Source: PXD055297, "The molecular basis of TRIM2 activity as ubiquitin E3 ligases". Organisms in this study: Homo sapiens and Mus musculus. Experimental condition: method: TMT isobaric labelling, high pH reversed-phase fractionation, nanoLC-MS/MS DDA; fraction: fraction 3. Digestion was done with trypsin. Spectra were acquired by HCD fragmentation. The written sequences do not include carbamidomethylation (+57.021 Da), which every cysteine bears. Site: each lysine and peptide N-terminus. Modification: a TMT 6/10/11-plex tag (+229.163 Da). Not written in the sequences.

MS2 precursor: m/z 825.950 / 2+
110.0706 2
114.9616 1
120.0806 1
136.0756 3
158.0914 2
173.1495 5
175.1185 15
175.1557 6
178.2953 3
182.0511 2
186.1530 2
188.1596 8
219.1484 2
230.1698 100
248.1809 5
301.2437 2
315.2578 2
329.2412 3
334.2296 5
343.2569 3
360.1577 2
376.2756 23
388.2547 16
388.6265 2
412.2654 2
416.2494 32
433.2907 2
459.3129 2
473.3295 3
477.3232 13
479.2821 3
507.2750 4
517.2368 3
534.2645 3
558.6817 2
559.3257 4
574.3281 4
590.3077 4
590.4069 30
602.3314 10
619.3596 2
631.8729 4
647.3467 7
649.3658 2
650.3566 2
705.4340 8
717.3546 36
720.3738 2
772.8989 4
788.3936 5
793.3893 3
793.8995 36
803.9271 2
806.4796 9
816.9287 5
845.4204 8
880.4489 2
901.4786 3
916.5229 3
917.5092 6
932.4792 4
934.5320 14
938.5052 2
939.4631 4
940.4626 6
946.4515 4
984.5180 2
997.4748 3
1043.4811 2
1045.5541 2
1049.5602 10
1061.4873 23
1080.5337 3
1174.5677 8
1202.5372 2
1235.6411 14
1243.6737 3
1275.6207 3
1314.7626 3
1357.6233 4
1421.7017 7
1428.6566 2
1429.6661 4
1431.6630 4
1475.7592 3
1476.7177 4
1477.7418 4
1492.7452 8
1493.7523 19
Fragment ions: 376.2756 y1 +K, 477.3232 y2 +T, 590.4069 y3 +L, 705.4340 y4 +D, 806.4796 y5 +T, 934.5320 y6 +Q, 1049.5602 y7 +D, 1235.6411 y8 +W, 416.2494 b1 +W, 602.3314 b2 +W, 717.3546 b3 +D, 845.4204 b4 +Q, 946.4515 b5 +T, 1061.4873 b6 +D, 1174.5677 b7 +L, 1275.6207 b8 +T, 459.3129 y2-H2O, 916.5229 y6-H2O, 917.5092 y6-NH3, 1043.4811 b6-H2O, 388.2547 a1, 574.3281 a2, 230.1698 intact tag
First choice: WWDQTDLTK [0.99]
Modifications: only the fixed ones | Molecular formula: C71[13C]8H117N15[15N]2O21 | Intensity explained: 57% | Cleavages seen: 8 of 8 | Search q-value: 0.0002 | Protein's organism: Mus musculus | Residues the ladder does not order: none